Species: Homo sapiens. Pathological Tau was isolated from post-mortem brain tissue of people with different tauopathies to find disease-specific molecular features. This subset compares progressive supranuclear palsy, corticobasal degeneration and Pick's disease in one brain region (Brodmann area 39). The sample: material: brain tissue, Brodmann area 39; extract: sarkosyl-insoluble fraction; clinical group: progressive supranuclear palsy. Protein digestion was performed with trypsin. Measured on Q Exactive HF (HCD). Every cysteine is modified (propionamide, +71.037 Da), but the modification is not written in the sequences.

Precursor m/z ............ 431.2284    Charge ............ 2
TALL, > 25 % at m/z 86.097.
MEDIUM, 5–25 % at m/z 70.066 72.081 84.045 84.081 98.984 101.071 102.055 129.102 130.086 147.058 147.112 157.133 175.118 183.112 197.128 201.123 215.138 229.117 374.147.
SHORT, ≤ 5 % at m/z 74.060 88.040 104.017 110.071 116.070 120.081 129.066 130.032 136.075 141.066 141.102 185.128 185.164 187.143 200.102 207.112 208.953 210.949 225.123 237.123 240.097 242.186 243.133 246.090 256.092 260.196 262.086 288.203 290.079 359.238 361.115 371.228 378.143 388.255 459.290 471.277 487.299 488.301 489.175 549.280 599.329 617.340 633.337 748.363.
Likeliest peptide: LDCAQLK
Chance of being right: 99%
Alternatives: none found
Mods: only the fixed ones
Error: -0.4 ppm
Matched intensity: 56%
Protein match: 2',3'-cyclic-nucleotide 3'-phosphodiesterase (CNP, P09543)
Position in protein: 156-162
Taxon: Homo sapiens
Ion assignments: 84.05 Q-NH3 immonium, 84.08 K-NH3 immonium, 86.10 L/I immonium, 88.04 D immonium, 101.07 Q immonium, 129.10 y1-H2O, 130.09 y1-NH3, 147.11 y1, 200.10 internal-AQ, 201.12 a2, 229.12 b2, 242.19 y2-H2O, 246.09 internal-CA, 260.20 y2, 262.09 internal-DC-CO, 290.08 internal-DC, 361.12 internal-DCA, 371.23 y3-NH3, 374.15 internal-CAQ, 388.26 y3, 459.29 y4, 489.18 internal-DCAQ, 633.34 y5, 748.36 y6